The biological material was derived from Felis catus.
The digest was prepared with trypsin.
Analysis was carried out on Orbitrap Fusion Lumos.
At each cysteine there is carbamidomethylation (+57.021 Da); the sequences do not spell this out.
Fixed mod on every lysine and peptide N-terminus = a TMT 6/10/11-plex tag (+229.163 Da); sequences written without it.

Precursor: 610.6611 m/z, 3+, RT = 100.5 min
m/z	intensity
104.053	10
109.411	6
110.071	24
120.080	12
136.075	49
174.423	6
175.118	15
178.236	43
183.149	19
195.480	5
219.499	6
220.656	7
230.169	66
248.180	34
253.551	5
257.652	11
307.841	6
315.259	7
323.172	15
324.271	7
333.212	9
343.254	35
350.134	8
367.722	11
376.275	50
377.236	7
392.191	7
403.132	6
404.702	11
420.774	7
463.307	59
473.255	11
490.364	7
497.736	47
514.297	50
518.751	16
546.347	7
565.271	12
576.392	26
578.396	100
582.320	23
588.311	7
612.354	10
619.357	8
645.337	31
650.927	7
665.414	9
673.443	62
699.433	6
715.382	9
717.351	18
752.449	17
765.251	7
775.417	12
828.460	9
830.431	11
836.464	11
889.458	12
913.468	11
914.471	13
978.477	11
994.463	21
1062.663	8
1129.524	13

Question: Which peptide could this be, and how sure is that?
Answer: FHMYEGYPLSK, probability 99%

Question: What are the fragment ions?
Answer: {"104.053": "M immonium", "110.071": "H immonium", "120.080": "F immonium", "136.075": "Y immonium", "230.169": "whole tag", "257.652": "b2++", "323.172": "b3++", "350.134": "int. YEG", "376.275": "y1", "377.236": "b1", "404.702": "b4++", "463.307": "y2", "497.736": "b6++", "514.297": "b2", "576.392": "y3", "645.337": "b3", "673.443": "y4", "994.463": "b6"}